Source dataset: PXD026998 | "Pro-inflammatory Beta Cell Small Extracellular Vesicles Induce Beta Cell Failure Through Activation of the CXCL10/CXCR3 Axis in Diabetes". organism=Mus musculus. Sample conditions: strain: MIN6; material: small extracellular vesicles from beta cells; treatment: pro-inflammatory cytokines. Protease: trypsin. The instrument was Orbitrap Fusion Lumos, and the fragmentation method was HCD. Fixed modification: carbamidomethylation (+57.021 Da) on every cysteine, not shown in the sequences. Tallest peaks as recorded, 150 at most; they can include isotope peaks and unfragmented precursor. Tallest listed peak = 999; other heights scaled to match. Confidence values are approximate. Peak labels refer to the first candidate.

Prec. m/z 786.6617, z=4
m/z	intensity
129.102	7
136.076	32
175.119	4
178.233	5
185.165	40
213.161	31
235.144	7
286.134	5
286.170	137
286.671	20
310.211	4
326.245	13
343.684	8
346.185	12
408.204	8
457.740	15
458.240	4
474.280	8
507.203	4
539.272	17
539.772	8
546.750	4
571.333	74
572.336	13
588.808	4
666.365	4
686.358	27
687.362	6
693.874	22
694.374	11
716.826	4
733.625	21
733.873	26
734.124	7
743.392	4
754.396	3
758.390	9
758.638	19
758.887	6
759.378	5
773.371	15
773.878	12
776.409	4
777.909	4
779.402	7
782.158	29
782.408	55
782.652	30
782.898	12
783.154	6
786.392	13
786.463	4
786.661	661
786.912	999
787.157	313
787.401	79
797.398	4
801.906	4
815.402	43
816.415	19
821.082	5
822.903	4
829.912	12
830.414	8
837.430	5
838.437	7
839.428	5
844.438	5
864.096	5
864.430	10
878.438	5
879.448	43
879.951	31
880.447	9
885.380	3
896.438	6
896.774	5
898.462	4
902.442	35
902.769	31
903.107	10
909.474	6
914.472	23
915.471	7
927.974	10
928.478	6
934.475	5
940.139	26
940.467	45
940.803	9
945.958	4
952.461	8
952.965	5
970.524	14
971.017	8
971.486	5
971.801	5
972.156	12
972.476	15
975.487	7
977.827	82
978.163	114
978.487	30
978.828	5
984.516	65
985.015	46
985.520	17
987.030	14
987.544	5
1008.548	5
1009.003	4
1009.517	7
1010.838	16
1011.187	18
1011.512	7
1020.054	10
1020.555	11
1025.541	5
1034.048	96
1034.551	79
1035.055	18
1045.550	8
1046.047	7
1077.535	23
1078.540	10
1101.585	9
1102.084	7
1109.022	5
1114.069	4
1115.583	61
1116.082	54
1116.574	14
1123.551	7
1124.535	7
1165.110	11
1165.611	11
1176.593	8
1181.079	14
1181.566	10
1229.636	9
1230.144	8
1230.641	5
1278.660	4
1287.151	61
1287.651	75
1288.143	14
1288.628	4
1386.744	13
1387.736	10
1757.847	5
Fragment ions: 786.912 parent 4+ 13C | 786.661 parent 4+ | 787.157 parent 4+ 13C2 | 286.170 y5 2+ | 978.163 y25 3+ 13C | 1034.048 b18 2+ | 977.827 y25 3+ | 787.401 parent 4+ 13C3 | 1034.551 b18 2+ 13C | 1287.651 b22 2+ 13C | 571.333 y5 | 984.516 b17 2+ | 1115.583 b19 2+ | 1287.151 b22 2+ | 782.408 parent-NH3 4+ | 1116.082 b19 2+ 13C | 985.015 b17 2+ 13C | 940.467 y24 3+ 13C | 815.402 y7 | 879.448 b15 2+ | 185.165 a2 | 902.442 y23 3+ | 136.076 imm. Y | 879.951 b15 2+ 13C | 213.161 b2 | 902.769 y23 3+ 13C | 782.652 parent-NH3 4+ 13C | 782.158 parent-H2O 4+ | 686.358 y6 | 940.139 y24 3+ | 733.873 y25 4+ 13C | 914.472 y8 | 1077.535 y9 | 693.874 y12 2+ | 733.625 y25 4+ | 286.671 y5 2+ 13C | 758.638 y26 4+ 13C | 1035.055 b18 2+ 13C2 | 539.272 y9 2+ | 985.520 b17 2+ 13C2 | 457.740 y8 2+ | 773.371 b13 2+ | 1288.143 b22 2+ 13C2 | 326.245 b3 | 572.336 y5 13C | 1386.744 y12 | 346.185 y3 | 829.912 b14 2+ | 782.898 parent-NH3 4+ 13C2 | 773.878 b13 2+ 13C | 1165.110 b20 2+ | 694.374 y12 2+ 13C | 1165.611 b20 2+ 13C | 927.974 b16 2+ | 1078.540 y9 13C | 864.430 y22 3+ 13C | 1387.736 y12 13C | 903.107 y23 3+ 13C2 | 1229.636 b21 2+ | 940.803 y24 3+ 13C2 | 880.447 b15 2+ 13C2 | 758.390 y26 4+ | 830.414 b14 2+ 13C | 539.772 y9 2+ 13C | 474.280 y4 | 1230.144 b21 2+ 13C | 408.204 y7 2+ | 343.684 y6 2+ | 1176.593 y10 | 734.124 y25 4+ 13C2 | 915.471 y8 13C | 928.478 b16 2+ 13C | 758.887 y26 4+ 13C2 | 687.362 y6 13C | 783.154 parent-NH3 4+ 13C3 | 864.096 y22 3+ | 1025.541 b18-NH3 2+ | 1230.641 b21 2+ 13C2 | 821.082 y21 3+ | 588.808 y10 2+ | 458.240 y8 2+ 13C | 797.398 y7-H2O | 310.211 int. LVP | 1114.069 y19 2+ | 175.119 y1
Candidates, best first:
  IVLLDESFHPLNELVPLVYVEDPKGNR and a calcium ion in place of two protons (+37.947 Da), position not fixed by the fragments [90%]
Neutral mass: 3142.618 Da